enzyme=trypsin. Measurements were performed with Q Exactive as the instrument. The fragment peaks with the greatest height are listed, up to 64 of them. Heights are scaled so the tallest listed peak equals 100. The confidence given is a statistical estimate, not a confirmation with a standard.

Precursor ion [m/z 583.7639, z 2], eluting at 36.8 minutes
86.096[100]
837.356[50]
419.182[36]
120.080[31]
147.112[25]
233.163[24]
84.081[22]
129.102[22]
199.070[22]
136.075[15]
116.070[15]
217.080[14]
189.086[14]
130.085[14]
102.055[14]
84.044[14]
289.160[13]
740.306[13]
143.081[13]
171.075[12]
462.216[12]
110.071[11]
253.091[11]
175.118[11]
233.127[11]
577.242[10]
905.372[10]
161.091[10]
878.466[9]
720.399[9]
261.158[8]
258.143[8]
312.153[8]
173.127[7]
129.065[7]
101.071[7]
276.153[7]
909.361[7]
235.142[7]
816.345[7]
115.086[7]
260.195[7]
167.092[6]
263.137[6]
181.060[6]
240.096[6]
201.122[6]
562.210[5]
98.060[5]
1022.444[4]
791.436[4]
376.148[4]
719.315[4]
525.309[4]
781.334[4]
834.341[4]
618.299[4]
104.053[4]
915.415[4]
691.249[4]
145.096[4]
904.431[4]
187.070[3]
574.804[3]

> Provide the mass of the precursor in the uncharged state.
1165.513 Da, where the mass equals 2 times (m/z − 1.00728).

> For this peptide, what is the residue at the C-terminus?
Lysine, K.

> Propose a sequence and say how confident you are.
ESLPYDGEEK
Conf.: 99%

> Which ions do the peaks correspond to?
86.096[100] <L/I immonium>
837.356[50] <y7>
419.182[36] <y7++>
120.080[31] <unassigned>
147.112[25] <y1>
233.163[24] <unassigned>
84.081[22] <K-NH3 immonium>
129.102[22] <y1-H2O>
199.070[22] <b2-H2O>
136.075[15] <Y immonium>
116.070[15] <unassigned>
217.080[14] <b2>
189.086[14] <a2>
130.085[14] <y1-NH3>
102.055[14] <a1>
84.044[14] <E-H2O immonium>
289.160[13] <unassigned>
740.306[13] <y6>
143.081[13] <unassigned>
171.075[12] <unassigned>
462.216[12] <y4>
110.071[11] <unassigned>
253.091[11] <unassigned>
175.118[11] <unassigned>
233.127[11] <unassigned>
577.242[10] <y5>
905.372[10] <unassigned>
161.091[10] <unassigned>
878.466[9] <unassigned>
720.399[9] <unassigned>
261.158[8] <unassigned>
258.143[8] <y2-H2O>
312.153[8] <b3-H2O>
173.127[7] <SL-CO internal>
129.065[7] <unassigned>
101.071[7] <unassigned>
276.153[7] <y2>
909.361[7] <unassigned>
235.142[7] <unassigned>
816.345[7] <unassigned>
115.086[7] <unassigned>
260.195[7] <unassigned>
167.092[6] <unassigned>
263.137[6] <unassigned>
181.060[6] <unassigned>
240.096[6] <unassigned>
201.122[6] <SL internal>
562.210[5] <PYDGE internal>
98.060[5] <unassigned>
1022.444[4] <unassigned>
791.436[4] <unassigned>
376.148[4] <PYD internal>
719.315[4] <unassigned>
525.309[4] <unassigned>
781.334[4] <unassigned>
834.341[4] <unassigned>
618.299[4] <unassigned>
104.053[4] <unassigned>
915.415[4] <unassigned>
691.249[4] <PYDGEE internal>
145.096[4] <unassigned>
904.431[4] <unassigned>
187.070[3] <GE internal>
574.804[3] <unassigned>

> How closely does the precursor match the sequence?
Theory gives m/z 583.7642; the error is then -0.6 ppm.

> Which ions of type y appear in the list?
y1, y2, y4, y5, y6 and y7.